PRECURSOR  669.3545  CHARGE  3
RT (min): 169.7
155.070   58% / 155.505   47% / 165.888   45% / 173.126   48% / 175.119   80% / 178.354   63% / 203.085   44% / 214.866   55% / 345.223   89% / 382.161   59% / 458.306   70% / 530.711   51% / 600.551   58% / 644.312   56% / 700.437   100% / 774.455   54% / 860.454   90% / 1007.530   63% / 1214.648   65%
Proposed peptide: MAAQEILELFC(+57.02)ELIAVR (99%)
PTMs: carbamidomethylation on C11; Chemical formula: C89H148N22O26S2; Calculated mass: 2005.0377 Da; Precursor mass error: +2.0 ppm; Residues whose order the peaks leave open: M1-A2, A3-I6, L7-L9, E12-L13, A15-V16
Peak annotations:
155.070   58% "?" / 155.505   47% "?" / 165.888   45% "?" / 173.126   48% "?" / 175.119   80% "y1" / 178.354   63% "?" / 203.085   44% "b2" / 214.866   55% "?" / 345.223   89% "y3" / 382.161   59% "?" / 458.306   70% "y4" / 530.711   51% "?" / 600.551   58% "?" / 644.312   56% "b6" / 700.437   100% "y6" / 774.455   54% "?" / 860.454   90% "y7" / 1007.530   63% "y8" / 1214.648   65% "?"

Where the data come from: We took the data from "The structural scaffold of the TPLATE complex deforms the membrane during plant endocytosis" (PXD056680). organism=Arabidopsis thaliana. The proteins underwent trypsin digestion.